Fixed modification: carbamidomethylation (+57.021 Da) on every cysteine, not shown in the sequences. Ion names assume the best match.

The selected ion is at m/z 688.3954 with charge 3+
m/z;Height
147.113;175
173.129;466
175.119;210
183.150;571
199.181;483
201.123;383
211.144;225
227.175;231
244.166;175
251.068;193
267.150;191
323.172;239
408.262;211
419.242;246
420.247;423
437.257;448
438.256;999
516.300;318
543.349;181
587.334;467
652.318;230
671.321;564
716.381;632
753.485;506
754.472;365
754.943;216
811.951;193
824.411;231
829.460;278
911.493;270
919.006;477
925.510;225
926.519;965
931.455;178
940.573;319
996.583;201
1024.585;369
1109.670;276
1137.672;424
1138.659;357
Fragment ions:
419.24 y3 +IRM
516.30 y4 +P
587.33 y5 +A
716.38 y6 +E
829.46 y7 +I
926.52 y8 +P
1138.66 y10 +VL
811.95 y14^2
919.01 y16^2 +DV
227.18 b2 +LL
925.51 b8
1024.59 b9 +V
1137.67 b10 +L
652.32 b6-H2O
199.18 a2
996.58 a9
1109.67 a10
183.15 internal LP-CO
211.14 internal LP
Shortlist:
  LLDVDNRVVLPIEAPIRM, secure
Modifications: none
Precursor mass error: +1.7 ppm
Protein match: Cytochrome c oxidase subunit 2 (MT-CO2, P00403)
Taxon: Homo sapiens
Measured neutral mass: 2062.164 Da

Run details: Sample: Homo sapiens. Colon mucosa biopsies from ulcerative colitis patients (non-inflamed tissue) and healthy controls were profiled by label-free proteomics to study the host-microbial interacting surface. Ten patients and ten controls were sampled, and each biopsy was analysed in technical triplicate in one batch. Sample details: material: colon mucosa biopsy (sigmoid); clinical group: ulcerative colitis (non-inflamed tissue); method: nanoLC C18, Q Exactive Plus, positive DDA, label-free. Fragmentation: HCD.